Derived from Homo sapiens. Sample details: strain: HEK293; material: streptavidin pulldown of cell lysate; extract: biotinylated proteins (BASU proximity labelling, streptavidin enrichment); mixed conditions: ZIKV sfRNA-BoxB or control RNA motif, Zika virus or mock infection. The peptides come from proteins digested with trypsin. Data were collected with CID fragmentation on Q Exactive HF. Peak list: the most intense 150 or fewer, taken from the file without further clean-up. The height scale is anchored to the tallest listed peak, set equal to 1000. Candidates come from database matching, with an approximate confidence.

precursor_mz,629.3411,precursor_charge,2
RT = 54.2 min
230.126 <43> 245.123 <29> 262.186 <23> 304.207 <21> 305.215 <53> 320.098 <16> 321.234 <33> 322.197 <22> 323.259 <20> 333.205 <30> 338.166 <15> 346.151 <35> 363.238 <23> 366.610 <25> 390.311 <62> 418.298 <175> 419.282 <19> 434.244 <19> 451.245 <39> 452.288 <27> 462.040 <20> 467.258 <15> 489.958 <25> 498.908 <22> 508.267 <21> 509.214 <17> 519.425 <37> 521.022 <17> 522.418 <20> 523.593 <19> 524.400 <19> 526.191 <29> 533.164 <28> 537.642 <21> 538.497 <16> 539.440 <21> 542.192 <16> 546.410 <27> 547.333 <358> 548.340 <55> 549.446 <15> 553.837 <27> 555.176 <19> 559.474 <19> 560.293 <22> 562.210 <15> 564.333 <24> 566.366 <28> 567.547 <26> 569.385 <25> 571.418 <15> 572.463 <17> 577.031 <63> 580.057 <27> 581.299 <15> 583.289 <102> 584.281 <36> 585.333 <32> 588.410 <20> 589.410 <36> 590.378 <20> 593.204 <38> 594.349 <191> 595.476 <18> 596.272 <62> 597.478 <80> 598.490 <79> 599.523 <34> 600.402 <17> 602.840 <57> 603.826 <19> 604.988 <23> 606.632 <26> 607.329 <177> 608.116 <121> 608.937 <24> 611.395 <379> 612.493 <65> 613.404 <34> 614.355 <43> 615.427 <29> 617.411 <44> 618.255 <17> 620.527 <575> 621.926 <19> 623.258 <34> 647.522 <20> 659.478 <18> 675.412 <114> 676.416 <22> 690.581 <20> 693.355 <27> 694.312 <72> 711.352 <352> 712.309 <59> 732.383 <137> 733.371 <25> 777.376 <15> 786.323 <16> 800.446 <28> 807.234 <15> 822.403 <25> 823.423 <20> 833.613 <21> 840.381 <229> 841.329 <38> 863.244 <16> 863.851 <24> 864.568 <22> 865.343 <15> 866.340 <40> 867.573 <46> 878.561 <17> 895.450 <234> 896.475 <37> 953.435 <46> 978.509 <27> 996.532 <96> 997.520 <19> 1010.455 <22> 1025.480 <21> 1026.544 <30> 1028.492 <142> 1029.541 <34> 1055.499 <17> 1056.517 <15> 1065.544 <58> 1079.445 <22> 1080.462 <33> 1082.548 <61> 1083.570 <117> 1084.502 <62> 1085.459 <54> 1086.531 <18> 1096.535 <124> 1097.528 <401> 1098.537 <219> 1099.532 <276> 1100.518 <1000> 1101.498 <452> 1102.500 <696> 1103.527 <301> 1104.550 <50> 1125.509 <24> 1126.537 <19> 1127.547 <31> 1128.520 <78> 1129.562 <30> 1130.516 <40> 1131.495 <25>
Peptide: [+304.2071]-LEQGYTSR
Confidence: 99%
Chemical formula: C48[13C]7H89N13[15N]2O18
Monoisotopic mass: 1256.6686 Da
Mass error: -0.7 ppm
Bonds covered: 6 of 7
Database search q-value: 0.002
Species: Homo sapiens
Measured neutral mass: 1256.668 Da
Order not shown by the fragments: G4-Y5
Peak assignments: b2 (547.333); y6 (711.352); b5 (895.450); y7 (840.381); b1 (418.298); b7 (1083.570); b3 (675.412); y5 (583.289); b6 (996.532); y6-NH3 (694.312); a1 (390.311); b7-H2O (1065.544); b2 M+1 (548.340); intact tag (305.215); y2-NH3 (245.123); b6-H2O (978.509); y6-H2O (693.355); y7-H2O (822.403); b3 M+1 (676.416); y4-H2O (508.267); b6 M+1 (997.520)